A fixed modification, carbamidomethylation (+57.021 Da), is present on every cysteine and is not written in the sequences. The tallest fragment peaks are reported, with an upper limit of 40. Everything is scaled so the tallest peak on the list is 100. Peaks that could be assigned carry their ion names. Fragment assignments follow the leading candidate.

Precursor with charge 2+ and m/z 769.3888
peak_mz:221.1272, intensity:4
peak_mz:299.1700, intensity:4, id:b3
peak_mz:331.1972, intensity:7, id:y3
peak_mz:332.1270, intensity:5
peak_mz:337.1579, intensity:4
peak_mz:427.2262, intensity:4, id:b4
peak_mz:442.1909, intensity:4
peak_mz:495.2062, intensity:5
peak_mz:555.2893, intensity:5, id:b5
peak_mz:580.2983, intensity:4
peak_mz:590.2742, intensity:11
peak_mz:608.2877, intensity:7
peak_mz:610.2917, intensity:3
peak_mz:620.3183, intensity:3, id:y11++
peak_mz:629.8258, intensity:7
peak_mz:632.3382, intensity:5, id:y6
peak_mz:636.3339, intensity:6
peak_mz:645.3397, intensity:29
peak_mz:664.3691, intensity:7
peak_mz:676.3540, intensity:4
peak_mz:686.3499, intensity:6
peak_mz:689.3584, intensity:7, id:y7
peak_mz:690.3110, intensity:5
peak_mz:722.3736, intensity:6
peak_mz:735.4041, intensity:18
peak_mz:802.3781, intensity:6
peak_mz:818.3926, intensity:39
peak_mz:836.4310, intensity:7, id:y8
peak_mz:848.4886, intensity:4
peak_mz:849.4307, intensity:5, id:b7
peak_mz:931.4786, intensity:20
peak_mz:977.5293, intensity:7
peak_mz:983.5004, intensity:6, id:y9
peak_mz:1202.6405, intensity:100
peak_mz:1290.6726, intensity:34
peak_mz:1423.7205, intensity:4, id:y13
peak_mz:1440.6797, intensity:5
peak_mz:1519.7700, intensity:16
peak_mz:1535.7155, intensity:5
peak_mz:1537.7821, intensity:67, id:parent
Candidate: NALQQFFGPGFPSK (probable, 90%)
Modified residues: none
Precursor mass error: -6.2 ppm
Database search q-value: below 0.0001
Protein match: Nudix hydrolase domain-containing protein (Amuc_0467, B2UNT5)
Residues: 145-158
Taxon: Akkermansia muciniphila
Probable second peptide in the scan: TFSPQEIASM[+15.9949]VLAK [z=2] - y6 664.37, b6 690.31, y7 735.40, y8 848.49, y9 977.53, y11 1202.64

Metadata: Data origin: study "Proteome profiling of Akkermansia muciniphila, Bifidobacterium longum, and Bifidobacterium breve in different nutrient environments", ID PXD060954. The biological material was derived from Akkermansia muciniphila ATCC BAA-835. Sample details: strain: ATCC BAA-835; treatment: monoculture; medium: BHI base medium; material: cell pellet; time: 24 h. The proteins underwent trypsin digestion. Acquisition instrument: timsTOF Pro.